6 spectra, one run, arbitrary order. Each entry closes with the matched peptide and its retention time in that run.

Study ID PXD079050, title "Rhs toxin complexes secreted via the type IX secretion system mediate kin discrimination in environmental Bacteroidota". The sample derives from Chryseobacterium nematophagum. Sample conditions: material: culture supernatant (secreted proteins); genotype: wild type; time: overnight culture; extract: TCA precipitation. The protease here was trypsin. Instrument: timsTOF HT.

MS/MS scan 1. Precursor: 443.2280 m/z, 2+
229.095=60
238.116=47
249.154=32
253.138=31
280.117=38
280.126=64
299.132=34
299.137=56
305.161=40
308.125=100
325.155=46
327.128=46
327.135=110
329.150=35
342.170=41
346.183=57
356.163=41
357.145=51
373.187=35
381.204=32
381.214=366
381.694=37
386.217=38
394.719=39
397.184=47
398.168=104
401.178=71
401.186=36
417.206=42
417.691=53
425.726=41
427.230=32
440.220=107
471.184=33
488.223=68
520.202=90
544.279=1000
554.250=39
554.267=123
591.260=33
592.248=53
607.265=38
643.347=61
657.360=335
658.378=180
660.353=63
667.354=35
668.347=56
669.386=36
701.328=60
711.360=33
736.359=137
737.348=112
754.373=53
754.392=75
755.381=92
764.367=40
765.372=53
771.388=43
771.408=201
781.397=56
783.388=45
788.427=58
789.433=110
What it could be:
#1 NNIYYAK: 95%
Fragment assignments:
229.095	b2
325.155	b3-NH3
381.214	y3
440.220	int IYY
488.223	b4-NH3
544.279	y4
657.360	y5
754.373	y6-NH3
771.408	y6
Recorded at 20.6 min

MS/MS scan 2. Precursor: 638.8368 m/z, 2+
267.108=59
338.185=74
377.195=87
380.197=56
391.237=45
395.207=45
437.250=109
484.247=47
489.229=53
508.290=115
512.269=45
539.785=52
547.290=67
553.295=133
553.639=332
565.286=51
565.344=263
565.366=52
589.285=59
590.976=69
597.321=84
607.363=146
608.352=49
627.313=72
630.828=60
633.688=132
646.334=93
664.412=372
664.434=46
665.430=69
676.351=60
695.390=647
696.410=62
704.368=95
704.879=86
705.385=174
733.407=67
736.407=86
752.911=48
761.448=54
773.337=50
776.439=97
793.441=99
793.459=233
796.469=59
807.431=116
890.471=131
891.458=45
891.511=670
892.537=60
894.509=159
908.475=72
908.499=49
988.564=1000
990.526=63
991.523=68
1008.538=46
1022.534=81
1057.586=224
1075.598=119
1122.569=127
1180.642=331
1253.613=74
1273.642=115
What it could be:
#1 SNSPPVPIFYR: 99%
Fragment assignments:
338.185	y2
391.237	int PPVP
695.390	y5
891.511	y7
988.564	y8
1057.586	y9-H2O
1075.598	y9
Likely co-fragmented peptide: KEHLVEATNTEVKVYR/3 at m/z 639.35, with b3 395.207, y3 437.250, b4 508.290, y4 565.344, y5 664.412, y6 793.459, y7 894.509, b9 1022.534, y10 1180.642
Recorded at 41.1 min

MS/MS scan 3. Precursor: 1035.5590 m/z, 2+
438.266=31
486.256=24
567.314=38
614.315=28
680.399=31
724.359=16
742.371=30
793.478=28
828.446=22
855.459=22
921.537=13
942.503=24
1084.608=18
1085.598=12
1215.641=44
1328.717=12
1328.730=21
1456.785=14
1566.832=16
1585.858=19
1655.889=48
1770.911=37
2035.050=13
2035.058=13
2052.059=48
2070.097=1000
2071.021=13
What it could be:
#1 SVIDAQQLMYQLLEYKK: 98%
Fragment assignments:
438.266	y3
486.256	b5
567.314	y4
614.315	b6
680.399	y5
724.359	b7-H2O
742.371	b7
793.478	y6
828.446	y13++
855.459	b8
921.537	y7
942.503	y15++
1084.608	y8
1215.641	y9
1328.730	y10
1456.785	y11
1566.832	y12-H2O
1655.889	y13
1770.911	y14
2070.097	p
Recorded at 58.6 min

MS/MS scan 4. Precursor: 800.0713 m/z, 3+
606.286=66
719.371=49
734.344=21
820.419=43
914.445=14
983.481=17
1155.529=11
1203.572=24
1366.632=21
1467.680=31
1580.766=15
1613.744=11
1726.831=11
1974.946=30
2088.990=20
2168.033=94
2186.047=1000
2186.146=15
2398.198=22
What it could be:
#1 LVPNFTLDKNTGDYTITDNTR: 99%
Fragment assignments:
606.286	y5
719.371	y6
820.419	y7
914.445	y16++
983.481	y8
1155.529	y10
1613.744	y14
1726.831	y15
1974.946	y17
2088.990	y18
2168.033	y19-H2O
2186.047	y19
2398.198	p
Recorded at 40.9 min

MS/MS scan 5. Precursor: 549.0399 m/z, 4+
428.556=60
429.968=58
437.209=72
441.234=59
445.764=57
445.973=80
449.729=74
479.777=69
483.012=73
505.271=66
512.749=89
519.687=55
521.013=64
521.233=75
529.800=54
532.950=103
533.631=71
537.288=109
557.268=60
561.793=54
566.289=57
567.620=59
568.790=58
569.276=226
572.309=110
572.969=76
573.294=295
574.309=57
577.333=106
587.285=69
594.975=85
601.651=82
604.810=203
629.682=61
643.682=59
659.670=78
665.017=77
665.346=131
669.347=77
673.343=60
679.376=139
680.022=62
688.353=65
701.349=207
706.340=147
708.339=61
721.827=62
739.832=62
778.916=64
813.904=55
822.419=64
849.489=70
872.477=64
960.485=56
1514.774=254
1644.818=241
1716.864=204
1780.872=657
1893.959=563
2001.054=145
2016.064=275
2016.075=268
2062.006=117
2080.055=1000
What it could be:
#1 ISVIHEIGHALGM(ox)IHEHQR: 99%
Fragment assignments:
568.790	y9++
569.276	y4
665.017	y17+++
665.346	y17+++ iso1
669.347	y12-CH4SO++
679.376	b6
701.349	y12++
706.340	y5
813.904	y14-NH3++
822.419	y14++
849.489	b8
1514.774	y13
1780.872	y15
1893.959	y16
2001.054	b18-H2O
2016.064	y18-CH4SO
2080.055	y18
Recorded at 36.6 min

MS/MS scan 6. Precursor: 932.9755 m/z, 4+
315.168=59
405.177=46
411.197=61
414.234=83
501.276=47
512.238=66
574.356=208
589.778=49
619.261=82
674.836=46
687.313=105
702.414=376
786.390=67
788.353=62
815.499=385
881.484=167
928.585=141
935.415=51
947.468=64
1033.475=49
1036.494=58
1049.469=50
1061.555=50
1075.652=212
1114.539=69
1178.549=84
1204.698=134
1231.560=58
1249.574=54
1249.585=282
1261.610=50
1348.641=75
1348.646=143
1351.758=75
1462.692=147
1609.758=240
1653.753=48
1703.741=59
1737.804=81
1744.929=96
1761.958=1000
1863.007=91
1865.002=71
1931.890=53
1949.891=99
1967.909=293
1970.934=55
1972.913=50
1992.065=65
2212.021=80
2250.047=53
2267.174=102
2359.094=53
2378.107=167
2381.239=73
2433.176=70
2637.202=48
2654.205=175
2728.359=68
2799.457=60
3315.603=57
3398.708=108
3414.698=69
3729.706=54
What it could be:
#1 NSIVYSDRENAVNFEQTPGQQFEFLIQNSLLK: 90%
#2 NSIIYSDRDNAVNFEQTPGQQFEFLIQNSLLK: 5%
More than one peptide fits the precursor and some of the fragments.
Fragment assignments (top candidate):
315.168	b3
405.177	int FEQ
411.197	int PGQQ
414.234	b4
574.356	y5
589.778	b10++
674.836	b12++
687.313	int PGQQFE
702.414	y6
815.499	y7
881.484	y15++
928.585	y8
1075.652	y9
1178.549	b10
1204.698	y10
1231.560	b11-H2O
1249.585	b11
1348.646	b12
1351.758	y11
1462.692	b13
1609.758	b14
1744.929	y15-NH3
1761.958	y15
1863.007	y16
1949.891	b17-H2O
1967.909	b17
2250.047	b20
2267.174	y19
2378.107	b21
2381.239	y20
2637.202	b23-NH3
2654.205	b23
3315.603	y28
3414.698	y29
Recorded at 62.6 min